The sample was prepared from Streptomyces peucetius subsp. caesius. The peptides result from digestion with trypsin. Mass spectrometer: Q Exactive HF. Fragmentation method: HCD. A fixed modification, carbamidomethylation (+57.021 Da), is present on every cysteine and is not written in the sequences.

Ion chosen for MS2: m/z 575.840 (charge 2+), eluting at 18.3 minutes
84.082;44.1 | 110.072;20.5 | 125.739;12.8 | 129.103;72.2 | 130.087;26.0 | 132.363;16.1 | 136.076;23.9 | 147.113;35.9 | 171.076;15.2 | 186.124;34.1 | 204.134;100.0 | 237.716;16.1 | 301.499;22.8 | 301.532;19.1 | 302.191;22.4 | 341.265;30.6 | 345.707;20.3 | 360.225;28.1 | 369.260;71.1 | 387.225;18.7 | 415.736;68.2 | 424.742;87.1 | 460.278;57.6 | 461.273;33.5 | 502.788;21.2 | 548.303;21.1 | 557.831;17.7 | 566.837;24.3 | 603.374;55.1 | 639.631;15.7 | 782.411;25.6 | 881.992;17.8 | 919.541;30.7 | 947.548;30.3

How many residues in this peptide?
It contains 11 residues.

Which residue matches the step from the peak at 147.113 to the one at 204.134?
The step is 57.021; glycine (G) has residue mass 57.021 and matches it.

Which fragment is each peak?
{"84.08": "K-17 immonium", "110.07": "H immonium", "129.10": "y1-18", "130.09": "y1-17", "147.11": "y1", "186.12": "y2-18", "204.13": "y2", "302.19": "b5^2", "341.27": "a3", "345.71": "b6^2", "360.23": "y4", "369.26": "b3", "387.23": "b7-18^2", "415.74": "b8-18^2", "424.74": "b8^2", "461.27": "y5", "502.79": "b10^2", "548.30": "y6", "566.84": "p-18^2", "603.37": "b5", "782.41": "y8", "947.55": "b9"}

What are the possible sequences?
{"RVLPHSTGVGK": "near certain"}

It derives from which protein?
IclR family transcriptional regulator (OGH68_30625, A0ABY6IHK0), residues 144 to 154.

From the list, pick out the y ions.
y1, y2, y4, y5, y6 and y8.

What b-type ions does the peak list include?
b3, b5, b6, b8, b9 and b10.

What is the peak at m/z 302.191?
Peak at m/z 302.191, assigned b5^2: the first 5 residues (RVLPH), charge 2+.